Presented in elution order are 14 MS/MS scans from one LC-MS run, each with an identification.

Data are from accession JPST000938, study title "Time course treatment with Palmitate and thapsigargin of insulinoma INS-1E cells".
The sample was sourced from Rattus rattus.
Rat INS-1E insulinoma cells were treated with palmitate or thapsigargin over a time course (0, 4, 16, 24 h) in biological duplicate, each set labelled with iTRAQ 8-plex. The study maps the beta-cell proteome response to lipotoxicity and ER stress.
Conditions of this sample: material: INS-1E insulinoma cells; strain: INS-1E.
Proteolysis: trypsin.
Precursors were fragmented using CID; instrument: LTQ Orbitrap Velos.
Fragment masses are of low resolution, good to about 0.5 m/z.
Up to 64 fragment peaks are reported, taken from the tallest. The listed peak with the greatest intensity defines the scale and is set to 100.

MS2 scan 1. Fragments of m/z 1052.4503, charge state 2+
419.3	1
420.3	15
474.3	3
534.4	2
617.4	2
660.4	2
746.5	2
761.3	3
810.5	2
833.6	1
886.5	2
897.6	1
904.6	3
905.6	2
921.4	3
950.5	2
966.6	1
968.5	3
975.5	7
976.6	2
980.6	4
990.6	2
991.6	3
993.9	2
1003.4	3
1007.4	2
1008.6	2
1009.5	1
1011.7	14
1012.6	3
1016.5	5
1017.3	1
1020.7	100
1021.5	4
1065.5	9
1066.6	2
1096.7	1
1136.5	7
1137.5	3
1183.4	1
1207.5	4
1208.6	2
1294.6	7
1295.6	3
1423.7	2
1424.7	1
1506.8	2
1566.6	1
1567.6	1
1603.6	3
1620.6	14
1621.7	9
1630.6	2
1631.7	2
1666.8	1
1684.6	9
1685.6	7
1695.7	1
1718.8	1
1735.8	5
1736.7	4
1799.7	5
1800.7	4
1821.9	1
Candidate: (+304.21)-DGGM(+15.99)ESAAGSC(+57.02)TGEQGNR
P(correct): 99%
Other candidates: none close
Modifications: an iTRAQ 8-plex tag on the N-terminus, oxidation on M4 and carbamidomethylation on C11 | Precursor mass error: -1.9 ppm | Backbone bonds with an ion: 9 of 17 | Residues whose order the peaks leave open: G2-E5, T12-E14, Q15-R18
Peak annotations: b1 at 420.3 | y4 at 474.3 | y7 at 761.3 | y8 at 921.4 | b7-H2O at 950.5 | b7 at 968.5 | y9 at 1008.6 | y9 M+1 at 1009.5 | y10 at 1065.5 | y10 M+1 at 1066.6 | y11 at 1136.5 | y11 M+1 at 1137.5 | y12 at 1207.5 | y12 M+1 at 1208.6 | y13 at 1294.6 | y13 M+1 at 1295.6 | y17 at 1684.6 | y17 M+1 at 1685.6

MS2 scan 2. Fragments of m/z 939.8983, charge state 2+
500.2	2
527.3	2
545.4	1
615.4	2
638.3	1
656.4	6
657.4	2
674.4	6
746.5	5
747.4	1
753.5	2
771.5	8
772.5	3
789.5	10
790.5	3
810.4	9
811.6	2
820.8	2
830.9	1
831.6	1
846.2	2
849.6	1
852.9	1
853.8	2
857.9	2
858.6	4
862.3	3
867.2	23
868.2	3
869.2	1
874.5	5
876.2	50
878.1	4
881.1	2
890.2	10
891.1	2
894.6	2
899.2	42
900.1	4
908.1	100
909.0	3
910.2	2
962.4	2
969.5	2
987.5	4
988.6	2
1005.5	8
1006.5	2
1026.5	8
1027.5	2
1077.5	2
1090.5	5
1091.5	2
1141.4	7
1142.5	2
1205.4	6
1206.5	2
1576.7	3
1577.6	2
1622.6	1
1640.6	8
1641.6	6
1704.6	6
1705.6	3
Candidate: (+304.21)-C(+57.02)M(+15.99)M(+15.99)DTDDEVRDR
P(correct): 90%
Other candidates: none close
Modifications: an iTRAQ 8-plex tag on the N-terminus, carbamidomethylation on C1, oxidation on M2 and oxidation on M3 | Precursor mass error: -2.1 ppm | Backbone bonds with an ion: 5 of 11 | Residues whose order the peaks leave open: C1-D4, T5-D6, V9-D11
Peak annotations: y4 at 545.4 | y5-H2O at 656.4 | y5 at 674.4 | y6-H2O at 771.5 | y6 at 789.5 | y6 M+1 at 790.5 | b4 at 874.5 | y8-H2O at 987.5 | y8 at 1005.5 | y8 M+1 at 1006.5 | b6 at 1090.5 | b6 M+1 at 1091.5 | b7 at 1205.4 | b7 M+1 at 1206.5 | b11 at 1704.6 | b11 M+1 at 1705.6

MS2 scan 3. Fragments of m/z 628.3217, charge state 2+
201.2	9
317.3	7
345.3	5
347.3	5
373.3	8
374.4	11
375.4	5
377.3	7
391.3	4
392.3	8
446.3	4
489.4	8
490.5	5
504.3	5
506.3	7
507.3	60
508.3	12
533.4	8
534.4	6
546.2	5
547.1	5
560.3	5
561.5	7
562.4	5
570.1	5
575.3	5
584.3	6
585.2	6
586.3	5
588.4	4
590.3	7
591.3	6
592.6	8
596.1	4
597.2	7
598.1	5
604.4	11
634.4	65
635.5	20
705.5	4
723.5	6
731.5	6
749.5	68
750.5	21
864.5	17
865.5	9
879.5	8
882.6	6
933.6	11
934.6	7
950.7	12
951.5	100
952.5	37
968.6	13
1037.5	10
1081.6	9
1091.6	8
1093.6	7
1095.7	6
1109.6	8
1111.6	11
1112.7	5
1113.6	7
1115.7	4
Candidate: (+304.21)-SDDTSSALR
P(correct): 99%
Other candidates: none close
Modifications: an iTRAQ 8-plex tag on the N-terminus | Precursor mass error: -5.6 ppm | Backbone bonds with an ion: 7 of 8 | Residues whose order the peaks leave open: S6-A7
Peak annotations: b1 at 392.3 | y4 at 446.3 | b2-H2O at 489.4 | b2 at 507.3 | b2 M+1 at 508.3 | y5 at 533.4 | b3-H2O at 604.4 | y6 at 634.4 | y6 M+1 at 635.5 | b4-H2O at 705.5 | b4 at 723.5 | y7-H2O at 731.5 | y7 at 749.5 | y7 M+1 at 750.5 | y8 at 864.5 | y8 M+1 at 865.5 | b6-H2O at 879.5 | b7 at 968.6 | b8 at 1081.6

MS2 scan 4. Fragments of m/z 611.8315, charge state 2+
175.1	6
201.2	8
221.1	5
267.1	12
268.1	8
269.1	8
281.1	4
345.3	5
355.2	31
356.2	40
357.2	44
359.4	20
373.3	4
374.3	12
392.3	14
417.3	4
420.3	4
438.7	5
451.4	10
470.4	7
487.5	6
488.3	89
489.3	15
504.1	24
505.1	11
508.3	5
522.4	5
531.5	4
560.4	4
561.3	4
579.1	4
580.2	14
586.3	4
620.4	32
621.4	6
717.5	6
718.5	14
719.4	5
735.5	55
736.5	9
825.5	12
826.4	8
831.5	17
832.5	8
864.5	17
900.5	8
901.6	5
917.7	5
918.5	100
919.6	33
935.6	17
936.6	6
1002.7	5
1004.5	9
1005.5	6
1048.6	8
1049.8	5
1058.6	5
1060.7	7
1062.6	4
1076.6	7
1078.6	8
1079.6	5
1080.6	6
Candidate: (+304.21)-SIDDEALR
P(correct): 99%
Other candidates: none close
Modifications: an iTRAQ 8-plex tag on the N-terminus | Precursor mass error: -1.9 ppm | Backbone bonds with an ion: 7 of 7 | Residues whose order the peaks leave open: none
Peak annotations: y1 at 175.1 | y3 at 359.4 | b1 at 392.3 | y4-H2O at 470.4 | b2-H2O at 487.5 | y4 at 488.3 | y4 M+1 at 489.3 | y5-NH3 at 586.3 | b3 at 620.4 | b3 M+1 at 621.4 | b4-H2O at 717.5 | y6 at 718.5 | y6 M+1 at 719.4 | b4 at 735.5 | b4 M+1 at 736.5 | y7 at 831.5 | y7 M+1 at 832.5 | b5 at 864.5 | b6-H2O at 917.7 | b6 at 935.6 | b6 M+1 at 936.6 | b7 at 1048.6 | b7 M+1 at 1049.8

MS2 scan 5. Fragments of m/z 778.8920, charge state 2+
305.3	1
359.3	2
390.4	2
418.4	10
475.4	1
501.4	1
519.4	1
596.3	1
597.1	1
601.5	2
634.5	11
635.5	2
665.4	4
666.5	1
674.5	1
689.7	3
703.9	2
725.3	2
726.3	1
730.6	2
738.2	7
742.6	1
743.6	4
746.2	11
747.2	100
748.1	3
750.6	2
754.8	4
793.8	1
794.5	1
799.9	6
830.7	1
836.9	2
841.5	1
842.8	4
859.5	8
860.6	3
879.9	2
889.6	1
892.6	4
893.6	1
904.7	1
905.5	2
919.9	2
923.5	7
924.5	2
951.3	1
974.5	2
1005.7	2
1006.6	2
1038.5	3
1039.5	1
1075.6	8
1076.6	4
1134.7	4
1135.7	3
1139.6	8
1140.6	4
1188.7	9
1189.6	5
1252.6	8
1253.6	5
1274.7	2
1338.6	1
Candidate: (+304.21)-LTDEEIEM(+15.99)TR
P(correct): 90%
Other candidates: none close
Modifications: an iTRAQ 8-plex tag on the N-terminus and oxidation on M8 | Precursor mass error: -0.8 ppm | Backbone bonds with an ion: 6 of 9 | Residues whose order the peaks leave open: M8-R10
Peak annotations: b1 at 418.4 | b3 at 634.5 | b3 M+1 at 635.5 | y5 at 665.4 | y5 M+1 at 666.5 | b5 at 892.6 | b5 M+1 at 893.6 | y7 at 923.5 | y7 M+1 at 924.5 | b6 at 1005.7 | b6 M+1 at 1006.6 | y8 at 1038.5 | y8 M+1 at 1039.5 | b7 at 1134.7 | b7 M+1 at 1135.7 | y9 at 1139.6 | y9 M+1 at 1140.6

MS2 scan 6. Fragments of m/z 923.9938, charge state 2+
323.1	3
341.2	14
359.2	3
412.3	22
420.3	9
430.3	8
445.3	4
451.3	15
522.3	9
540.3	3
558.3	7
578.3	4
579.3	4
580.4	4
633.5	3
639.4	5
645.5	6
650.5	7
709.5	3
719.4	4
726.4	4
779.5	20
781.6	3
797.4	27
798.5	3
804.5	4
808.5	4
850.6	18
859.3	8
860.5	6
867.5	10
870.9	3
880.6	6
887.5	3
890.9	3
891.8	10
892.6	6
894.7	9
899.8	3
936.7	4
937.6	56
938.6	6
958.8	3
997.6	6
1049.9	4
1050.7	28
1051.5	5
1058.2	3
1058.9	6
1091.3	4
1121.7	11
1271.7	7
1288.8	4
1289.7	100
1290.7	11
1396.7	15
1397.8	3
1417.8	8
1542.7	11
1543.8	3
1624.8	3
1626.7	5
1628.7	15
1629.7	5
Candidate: (+42.01)-ASASAQPAALSAEQAK(+304.21)
P(correct): 99%
Other candidates: none close
Modifications: acetylation on the N-terminus and an iTRAQ 8-plex tag on K16 | Precursor mass error: -0.5 ppm | Backbone bonds with an ion: 12 of 15 | Residues whose order the peaks leave open: S2-S4, P7-A8
Peak annotations: b4-H2O at 341.2 | b4 at 359.2 | b5-H2O at 412.3 | b5 at 430.3 | y1 at 451.3 | y2 at 522.3 | b6-H2O at 540.3 | b6 at 558.3 | y3-NH3 at 633.5 | y10^2 at 645.5 | y3 at 650.5 | b8 at 726.4 | y4 at 779.5 | b9 at 797.4 | b9 M+1 at 798.5 | y5 at 850.6 | y15^2 at 867.5 | y6 at 937.6 | y6 M+1 at 938.6 | b11 at 997.6 | y7 at 1050.7 | y8 at 1121.7 | y10-H2O at 1271.7 | y10 at 1289.7 | y10 M+1 at 1290.7 | b15 at 1396.7 | b15 M+1 at 1397.8 | y11 at 1417.8

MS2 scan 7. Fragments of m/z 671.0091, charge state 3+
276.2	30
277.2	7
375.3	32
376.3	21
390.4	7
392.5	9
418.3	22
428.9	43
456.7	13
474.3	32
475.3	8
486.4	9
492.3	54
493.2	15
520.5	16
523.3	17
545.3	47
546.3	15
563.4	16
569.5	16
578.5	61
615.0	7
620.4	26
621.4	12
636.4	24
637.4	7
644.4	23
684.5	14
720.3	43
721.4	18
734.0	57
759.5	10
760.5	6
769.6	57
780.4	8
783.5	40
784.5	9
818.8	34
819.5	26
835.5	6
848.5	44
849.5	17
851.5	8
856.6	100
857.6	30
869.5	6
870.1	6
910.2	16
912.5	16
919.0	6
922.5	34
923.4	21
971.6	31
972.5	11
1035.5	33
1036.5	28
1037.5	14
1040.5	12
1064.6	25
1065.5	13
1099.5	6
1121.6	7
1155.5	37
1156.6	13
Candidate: (+304.21)-AM(+15.99)LM(+15.99)EQDPDVAVTVR
P(correct): 99%
Other candidates: none close
Modifications: an iTRAQ 8-plex tag on the N-terminus, oxidation on M2 and oxidation on M4 | Precursor mass error: -0.7 ppm | Backbone bonds with an ion: 13 of 14 | Residues whose order the peaks leave open: A1-M2
Peak annotations: y3 at 375.3 | y8^2 at 428.9 | y4 at 474.3 | y4 M+1 at 475.3 | y9^2 at 486.4 | b2 at 523.3 | y5 at 545.3 | y5 M+1 at 546.3 | b7-H2O^2 at 569.5 | b7^2 at 578.5 | y11^2 at 615.0 | b3 at 636.4 | b3 M+1 at 637.4 | y6 at 644.4 | b9^2 at 684.5 | b10^2 at 734.0 | y7 at 759.5 | b11^2 at 769.6 | b4 at 783.5 | b4 M+1 at 784.5 | b12^2 or y14^2 at 818.8 | y8 at 856.6 | y8 M+1 at 857.6 | b13^2 at 869.5 | b14-H2O^2 at 910.2 | b5 at 912.5 | b14^2 at 919.0 | y9 at 971.6 | y9 M+1 at 972.5 | b6 at 1040.5 | y10 at 1099.5 | b7 at 1155.5 | b7 M+1 at 1156.6

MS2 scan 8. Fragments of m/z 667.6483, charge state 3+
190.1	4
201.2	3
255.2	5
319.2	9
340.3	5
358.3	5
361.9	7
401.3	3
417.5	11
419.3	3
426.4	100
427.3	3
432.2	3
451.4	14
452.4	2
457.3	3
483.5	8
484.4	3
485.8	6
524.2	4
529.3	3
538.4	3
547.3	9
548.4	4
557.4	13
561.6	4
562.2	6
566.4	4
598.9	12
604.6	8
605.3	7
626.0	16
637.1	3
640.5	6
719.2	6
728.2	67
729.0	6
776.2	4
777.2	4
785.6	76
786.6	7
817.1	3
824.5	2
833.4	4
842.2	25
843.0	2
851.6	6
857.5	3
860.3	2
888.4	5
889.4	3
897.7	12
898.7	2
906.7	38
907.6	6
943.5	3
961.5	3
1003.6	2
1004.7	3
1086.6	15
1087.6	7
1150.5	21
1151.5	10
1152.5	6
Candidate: (+42.01)-M(+15.99)ELDFGHFDERDK(+304.21)
P(correct): 99%
Other candidates: none close
Modifications: acetylation on the N-terminus, oxidation on M1 and an iTRAQ 8-plex tag on K13 | Precursor mass error: -1.1 ppm | Backbone bonds with an ion: 10 of 12 | Residues whose order the peaks leave open: F5-G6, F8-D9
Peak annotations: b1 at 190.1 | b2 at 319.2 | y4^2 at 426.4 | b3 at 432.2 | y1 at 451.4 | y1 M+1 at 452.4 | b4-H2O at 529.3 | b4 at 547.3 | b4 M+1 at 548.4 | y6^2 at 557.4 | y2 at 566.4 | y12-H2O^3 at 598.9 | y7^2 at 626.0 | b10^2 at 640.5 | y9^2 at 728.2 | y10^2 at 785.6 | y11^2 at 842.2 | y4 at 851.6 | b7 at 888.4 | b7 M+1 at 889.4 | y12-H2O^2 at 897.7 | y12^2 at 906.7 | b9 at 1150.5 | b9 M+1 at 1151.5

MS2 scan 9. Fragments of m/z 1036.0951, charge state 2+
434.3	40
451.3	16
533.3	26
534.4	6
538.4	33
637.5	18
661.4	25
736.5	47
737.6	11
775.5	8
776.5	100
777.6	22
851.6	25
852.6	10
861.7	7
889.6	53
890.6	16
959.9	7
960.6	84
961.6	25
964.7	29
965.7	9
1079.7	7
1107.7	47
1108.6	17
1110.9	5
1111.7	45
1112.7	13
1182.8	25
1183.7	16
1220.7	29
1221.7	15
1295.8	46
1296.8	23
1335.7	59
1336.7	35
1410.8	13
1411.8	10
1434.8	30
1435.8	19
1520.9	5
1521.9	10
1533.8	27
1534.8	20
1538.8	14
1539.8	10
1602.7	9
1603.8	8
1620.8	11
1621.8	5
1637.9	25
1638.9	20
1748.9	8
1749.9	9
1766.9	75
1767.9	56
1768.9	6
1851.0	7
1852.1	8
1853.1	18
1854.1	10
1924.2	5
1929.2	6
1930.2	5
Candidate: (+304.21)-EVQDLAFLDVVSK(+304.21)
P(correct): 99%
Other candidates: none close
Modifications: an iTRAQ 8-plex tag on the N-terminus and an iTRAQ 8-plex tag on K13 | Precursor mass error: -3.2 ppm | Backbone bonds with an ion: 12 of 12 | Residues whose order the peaks leave open: none
Peak annotations: b1 at 434.3 | y1 at 451.3 | b2 at 533.3 | b2 M+1 at 534.4 | y2 at 538.4 | y3 at 637.5 | b3 at 661.4 | y4 at 736.5 | y4 M+1 at 737.6 | b4 at 776.5 | b4 M+1 at 777.6 | y5 at 851.6 | y5 M+1 at 852.6 | a5 at 861.7 | b5 at 889.6 | b5 M+1 at 890.6 | b6 at 960.6 | b6 M+1 at 961.6 | y6 at 964.7 | y6 M+1 at 965.7 | a7 at 1079.7 | b7 at 1107.7 | b7 M+1 at 1108.6 | y7 at 1111.7 | y7 M+1 at 1112.7 | y8 at 1182.8 | y8 M+1 at 1183.7 | b8 at 1220.7 | b8 M+1 at 1221.7 | y9 at 1295.8 | y9 M+1 at 1296.8 | b9 at 1335.7 | b9 M+1 at 1336.7 | y10 at 1410.8 | y10 M+1 at 1411.8 | b10 at 1434.8 | b10 M+1 at 1435.8 | y11-H2O at 1520.9 | y11-NH3 at 1521.9 | b11 at 1533.8 | b11 M+1 at 1534.8 | y11 at 1538.8 | y11 M+1 at 1539.8 | y12 at 1637.9 | y12 M+1 at 1638.9

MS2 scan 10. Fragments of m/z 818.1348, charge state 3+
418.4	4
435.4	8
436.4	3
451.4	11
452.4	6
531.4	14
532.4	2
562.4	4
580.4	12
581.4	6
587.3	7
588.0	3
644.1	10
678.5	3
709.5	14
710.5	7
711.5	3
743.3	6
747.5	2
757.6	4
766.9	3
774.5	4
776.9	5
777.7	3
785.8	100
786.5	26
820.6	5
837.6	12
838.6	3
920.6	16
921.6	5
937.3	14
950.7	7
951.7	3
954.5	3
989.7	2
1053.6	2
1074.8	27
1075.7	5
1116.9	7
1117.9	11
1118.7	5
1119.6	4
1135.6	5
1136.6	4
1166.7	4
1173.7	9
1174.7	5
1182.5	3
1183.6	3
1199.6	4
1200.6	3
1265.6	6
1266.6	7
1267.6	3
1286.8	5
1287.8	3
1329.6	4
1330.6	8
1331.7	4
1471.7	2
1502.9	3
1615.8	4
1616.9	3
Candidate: (+304.21)-LLPEYPGVLSEIQEEK(+304.21)
P(correct): 90%
Other candidates: none close
Modifications: an iTRAQ 8-plex tag on the N-terminus and an iTRAQ 8-plex tag on K16 | Precursor mass error: +4.2 ppm | Backbone bonds with an ion: 12 of 15 | Residues whose order the peaks leave open: P3-E4, P6-G7, S10-E11
Peak annotations: b1 at 418.4 | y1 at 451.4 | b2 at 531.4 | b2 M+1 at 532.4 | y2-H2O at 562.4 | y2 at 580.4 | y2 M+1 at 581.4 | b9^2 at 644.1 | b10-H2O^2 at 678.5 | y3 at 709.5 | y3 M+1 at 710.5 | b4 at 757.6 | y11^2 at 766.9 | y4-NH3 at 820.6 | y4 at 837.6 | y4 M+1 at 838.6 | b5 at 920.6 | b5 M+1 at 921.6 | b14^2 at 937.3 | y5 at 950.7 | y5 M+1 at 951.7 | b7 at 1074.8 | b7 M+1 at 1075.7 | y7 at 1166.7 | b8 at 1173.7 | b8 M+1 at 1174.7 | b9 at 1286.8 | b9 M+1 at 1287.8 | b11 at 1502.9

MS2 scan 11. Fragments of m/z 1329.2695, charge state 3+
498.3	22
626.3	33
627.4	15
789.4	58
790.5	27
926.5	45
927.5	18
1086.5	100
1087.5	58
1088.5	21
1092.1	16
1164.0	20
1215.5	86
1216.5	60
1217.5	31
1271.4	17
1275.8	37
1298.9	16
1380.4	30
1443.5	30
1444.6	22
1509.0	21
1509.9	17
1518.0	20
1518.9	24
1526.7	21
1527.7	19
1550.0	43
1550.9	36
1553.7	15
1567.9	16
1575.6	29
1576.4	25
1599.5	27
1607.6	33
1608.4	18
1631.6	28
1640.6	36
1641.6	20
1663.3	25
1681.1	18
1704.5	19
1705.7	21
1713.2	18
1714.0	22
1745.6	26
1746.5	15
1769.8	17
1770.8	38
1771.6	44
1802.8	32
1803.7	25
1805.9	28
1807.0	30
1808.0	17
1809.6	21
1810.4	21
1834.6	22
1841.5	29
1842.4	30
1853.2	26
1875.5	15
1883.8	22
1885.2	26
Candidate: (+42.01)-AGLVDFQDEEQVK(+304.21)SFLENM(+15.99)EVEC(+57.02)HYQC(+57.02)YR
P(correct): 90%
Other candidates: none close
Modifications: acetylation on the N-terminus, an iTRAQ 8-plex tag on K13, oxidation on M19, carbamidomethylation on C23 and carbamidomethylation on C27 | Precursor mass error: -1.1 ppm | Backbone bonds with an ion: 10 of 28 | Residues whose order the peaks leave open: A1-Q7, E9-K13, S14-E17, N18-M19, E20-V21, Q26-R29
Peak annotations: y3 or b5 at 498.3 | y4 at 626.3 | y4 M+1 at 627.4 | y5 at 789.4 | y5 M+1 at 790.5 | y6 at 926.5 | y6 M+1 at 927.5 | y7 at 1086.5 | y7 M+1 at 1087.5 | y24^3 or b26^3 at 1164.0 | y8 at 1215.5 | y8 M+1 at 1216.5 | y10 at 1443.5 | y10 M+1 at 1444.6 | y21^2 at 1550.0 | b24^2 at 1599.5 | y22^2 at 1607.6 | b25^2 at 1681.1 | y12 at 1704.5 | b13 at 1805.9 | b13 M+1 at 1807.0

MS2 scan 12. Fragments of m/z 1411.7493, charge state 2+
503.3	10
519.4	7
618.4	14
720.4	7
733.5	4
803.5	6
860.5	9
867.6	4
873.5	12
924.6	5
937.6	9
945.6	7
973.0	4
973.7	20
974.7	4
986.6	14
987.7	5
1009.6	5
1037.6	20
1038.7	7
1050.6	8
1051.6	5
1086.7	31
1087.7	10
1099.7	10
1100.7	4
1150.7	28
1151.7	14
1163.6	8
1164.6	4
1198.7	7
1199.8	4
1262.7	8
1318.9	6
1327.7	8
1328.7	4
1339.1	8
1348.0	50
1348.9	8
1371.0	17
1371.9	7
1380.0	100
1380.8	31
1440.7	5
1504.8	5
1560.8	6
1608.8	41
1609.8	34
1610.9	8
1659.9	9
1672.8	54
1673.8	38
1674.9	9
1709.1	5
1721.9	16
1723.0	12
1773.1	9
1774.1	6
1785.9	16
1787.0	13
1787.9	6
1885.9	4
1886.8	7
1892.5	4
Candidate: (+304.21)-TLSNM(+15.99)GILPALEVILGM(+15.99)DDTQVR
P(correct): 99%
Other candidates: none close
Modifications: an iTRAQ 8-plex tag on the N-terminus, oxidation on M5 and oxidation on M17 | Precursor mass error: -1.1 ppm | Backbone bonds with an ion: 14 of 22 | Residues whose order the peaks leave open: T1-L2, S3-N4, P9-A10, L11-E12, G16-M17, T20-R23
Peak annotations: y4 at 503.3 | b2 at 519.4 | y5 at 618.4 | b4 at 720.4 | y6 at 733.5 | b5 at 867.6 | b6 at 924.6 | y8 at 937.6 | a7 at 1009.6 | b7 at 1037.6 | b7 M+1 at 1038.7 | y9 at 1050.6 | y9 M+1 at 1051.6 | b8 at 1150.7 | b8 M+1 at 1151.7 | y10 at 1163.6 | y10 M+1 at 1164.6 | y11 at 1262.7 | b10 at 1318.9 | y13 at 1504.8 | b12 at 1560.8 | b13 at 1659.9 | y15 at 1672.8 | y15 M+1 at 1673.8 | b14 at 1773.1 | b14 M+1 at 1774.1 | y16 at 1785.9 | y16 M+1 at 1787.0

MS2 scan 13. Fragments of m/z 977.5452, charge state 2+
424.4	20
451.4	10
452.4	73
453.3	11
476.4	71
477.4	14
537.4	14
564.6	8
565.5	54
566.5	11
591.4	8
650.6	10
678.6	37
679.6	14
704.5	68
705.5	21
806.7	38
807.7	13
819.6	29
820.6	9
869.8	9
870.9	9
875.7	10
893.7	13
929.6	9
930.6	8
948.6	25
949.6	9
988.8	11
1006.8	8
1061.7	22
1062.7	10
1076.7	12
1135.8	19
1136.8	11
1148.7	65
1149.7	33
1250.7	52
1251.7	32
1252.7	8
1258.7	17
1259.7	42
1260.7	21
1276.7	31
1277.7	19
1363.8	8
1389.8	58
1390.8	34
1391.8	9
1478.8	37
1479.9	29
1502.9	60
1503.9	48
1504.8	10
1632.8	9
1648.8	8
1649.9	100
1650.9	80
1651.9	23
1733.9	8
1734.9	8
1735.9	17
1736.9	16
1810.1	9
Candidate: (+304.21)-FLLQSLEDLDTSLR
P(correct): 99%
Other candidates: none close
Modifications: an iTRAQ 8-plex tag on the N-terminus | Precursor mass error: +1.7 ppm | Backbone bonds with an ion: 10 of 13 | Residues whose order the peaks leave open: T11-R14
Peak annotations: a1 at 424.4 | b1 at 452.4 | b1 M+1 at 453.3 | y4 at 476.4 | y4 M+1 at 477.4 | a2 at 537.4 | b2 at 565.5 | b2 M+1 at 566.5 | y5 at 591.4 | a3 at 650.6 | b3 at 678.6 | b3 M+1 at 679.6 | y6 at 704.5 | y6 M+1 at 705.5 | b4 at 806.7 | b4 M+1 at 807.7 | y7 at 819.6 | y7 M+1 at 820.6 | b5-H2O at 875.7 | b5 at 893.7 | y8 at 948.6 | y8 M+1 at 949.6 | b6-H2O at 988.8 | b6 at 1006.8 | y9 at 1061.7 | y9 M+1 at 1062.7 | b7 at 1135.8 | b7 M+1 at 1136.8 | y10 at 1148.7 | y10 M+1 at 1149.7 | b8 at 1250.7 | b8 M+1 at 1251.7 | y11-H2O at 1258.7 | y11-NH3 at 1259.7 | y11-NH3 M+1 at 1260.7 | y11 at 1276.7 | y11 M+1 at 1277.7 | b9 at 1363.8 | y12 at 1389.8 | y12 M+1 at 1390.8 | b10 at 1478.8 | b10 M+1 at 1479.9 | y13 at 1502.9 | y13 M+1 at 1503.9 | b12-H2O at 1648.8 | b12-NH3 at 1649.9 | b12-NH3 M+1 at 1650.9

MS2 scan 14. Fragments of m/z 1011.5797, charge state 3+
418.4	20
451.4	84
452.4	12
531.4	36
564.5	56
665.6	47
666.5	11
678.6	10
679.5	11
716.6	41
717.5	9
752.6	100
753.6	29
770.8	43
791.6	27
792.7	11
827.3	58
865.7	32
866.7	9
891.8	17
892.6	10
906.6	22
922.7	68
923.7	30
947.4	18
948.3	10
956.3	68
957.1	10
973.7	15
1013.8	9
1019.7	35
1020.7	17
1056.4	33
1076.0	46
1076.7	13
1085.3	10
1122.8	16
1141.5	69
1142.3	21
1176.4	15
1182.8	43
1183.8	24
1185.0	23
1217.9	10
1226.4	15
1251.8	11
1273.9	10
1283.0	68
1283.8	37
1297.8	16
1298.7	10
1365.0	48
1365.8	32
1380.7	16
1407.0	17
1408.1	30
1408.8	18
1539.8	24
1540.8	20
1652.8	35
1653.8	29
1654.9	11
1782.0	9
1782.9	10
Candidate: (+304.21)-LIFLDLYDNQIEEISGLSTLK(+304.21)
P(correct): 90%
Other candidates: none close
Modifications: an iTRAQ 8-plex tag on the N-terminus and an iTRAQ 8-plex tag on K21 | Precursor mass error: +7.6 ppm | Backbone bonds with an ion: 18 of 20 | Residues whose order the peaks leave open: N9-Q10, I14-S15
Peak annotations: b1 at 418.4 | y1 at 451.4 | y1 M+1 at 452.4 | b2 at 531.4 | y2 at 564.5 | y3 at 665.6 | y3 M+1 at 666.5 | b3 at 678.6 | y4 at 752.6 | y4 M+1 at 753.6 | b10^2 at 770.8 | b4 at 791.6 | b4 M+1 at 792.7 | b11^2 at 827.3 | y5 at 865.7 | y5 M+1 at 866.7 | b12^2 at 891.8 | b5 at 906.6 | y6 at 922.7 | y6 M+1 at 923.7 | b13^2 at 956.3 | b6 at 1019.7 | b6 M+1 at 1020.7 | b15^2 at 1056.4 | y8 at 1122.8 | b17^2 at 1141.5 | b7 at 1182.8 | b7 M+1 at 1183.8 | b19-H2O^2 at 1226.4 | y9 at 1251.8 | b20-H2O^2 at 1283.0 | b8 at 1297.8 | b8 M+1 at 1298.7 | b10 at 1539.8 | b10 M+1 at 1540.8 | b12 at 1782.0 | b12 M+1 at 1782.9